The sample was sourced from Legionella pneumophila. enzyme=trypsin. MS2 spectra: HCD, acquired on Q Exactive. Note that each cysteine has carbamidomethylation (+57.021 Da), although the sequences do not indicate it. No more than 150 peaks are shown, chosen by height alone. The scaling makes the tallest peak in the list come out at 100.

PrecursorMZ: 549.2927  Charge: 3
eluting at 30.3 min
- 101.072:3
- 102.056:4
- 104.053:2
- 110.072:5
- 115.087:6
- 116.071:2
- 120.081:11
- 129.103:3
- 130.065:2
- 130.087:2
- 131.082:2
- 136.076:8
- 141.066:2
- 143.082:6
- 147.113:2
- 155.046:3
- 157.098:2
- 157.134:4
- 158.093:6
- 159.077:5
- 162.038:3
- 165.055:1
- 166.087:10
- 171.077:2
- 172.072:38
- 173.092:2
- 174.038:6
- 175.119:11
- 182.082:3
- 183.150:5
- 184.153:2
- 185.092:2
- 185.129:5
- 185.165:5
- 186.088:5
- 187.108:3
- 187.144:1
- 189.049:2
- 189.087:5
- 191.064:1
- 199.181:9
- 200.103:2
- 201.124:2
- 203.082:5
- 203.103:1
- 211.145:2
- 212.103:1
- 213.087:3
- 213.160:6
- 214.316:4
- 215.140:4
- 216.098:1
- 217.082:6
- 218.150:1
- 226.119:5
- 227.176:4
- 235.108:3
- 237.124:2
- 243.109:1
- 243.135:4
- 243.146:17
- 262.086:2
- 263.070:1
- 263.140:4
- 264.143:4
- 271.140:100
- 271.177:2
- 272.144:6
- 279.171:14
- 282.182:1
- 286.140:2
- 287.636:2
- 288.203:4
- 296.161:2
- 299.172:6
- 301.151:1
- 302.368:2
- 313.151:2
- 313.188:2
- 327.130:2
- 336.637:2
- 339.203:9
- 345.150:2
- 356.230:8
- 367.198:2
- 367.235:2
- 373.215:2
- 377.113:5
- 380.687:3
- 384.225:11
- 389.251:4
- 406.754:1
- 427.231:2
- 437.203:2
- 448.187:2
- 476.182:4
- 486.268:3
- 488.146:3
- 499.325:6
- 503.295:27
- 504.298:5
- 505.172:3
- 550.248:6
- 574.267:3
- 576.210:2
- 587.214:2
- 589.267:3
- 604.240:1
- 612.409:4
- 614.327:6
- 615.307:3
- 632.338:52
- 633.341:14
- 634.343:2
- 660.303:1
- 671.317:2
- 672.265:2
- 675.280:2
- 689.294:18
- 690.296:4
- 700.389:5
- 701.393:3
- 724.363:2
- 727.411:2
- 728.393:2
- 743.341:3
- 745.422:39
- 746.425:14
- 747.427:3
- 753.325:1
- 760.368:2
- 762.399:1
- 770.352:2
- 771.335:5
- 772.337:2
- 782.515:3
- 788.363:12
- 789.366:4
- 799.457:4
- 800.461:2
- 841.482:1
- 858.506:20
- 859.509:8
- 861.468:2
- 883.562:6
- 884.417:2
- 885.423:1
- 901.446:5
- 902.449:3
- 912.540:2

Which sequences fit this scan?
IAQNM[+15.9949]DVLIENTIR
Estimated confidence: very high

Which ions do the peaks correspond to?
y1 175.12, y2 288.20, y3 389.25, y4 503.30, y5 632.34, y6 745.42, y6²⁺ 373.22, y7 858.51, b2 185.13, b3 313.19, b4 427.23, b5 574.27, b6 689.29, b7 788.36, b8 901.45, y1-NH3 158.09, y2-NH3 271.18, y4-NH3 486.27, y4-H2O²⁺ 243.15, y5-H2O 614.33, y5-NH3 615.31, y6-H2O 727.41, y6-NH3 728.39, y7-NH3 841.48, b3-NH3 296.16, b6-NH3 672.27, b7-CH4SO 724.36, b7-H2O 770.35, b7-NH3 771.34, b8-NH3 884.42, a2 157.13, a7 760.37, internal NM[+15.9949]D 377.11, internal NM[+15.9949]DV 476.18, internal QNM[+15.9949]D 505.17, imm Q 101.07, imm E 102.06, imm M 104.05, y4+i 504.30, y5+i 633.34, y5+2i 634.34, b6+i 690.30, y6+i 746.43, y6+2i 747.43, b7-NH3+i 772.34, b7+i 789.37, y7+i 859.51, b8-NH3+i 885.42, b8+i 902.45

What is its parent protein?
Cytochrome C (C3928_15345, A0A2S6EUE1), residues 488 to 501; it is shared, with other genes numbering 3.

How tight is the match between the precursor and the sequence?
That is an error of +3.5 ppm, since the calculated m/z is 549.2908.

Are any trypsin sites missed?
Zero missed sites.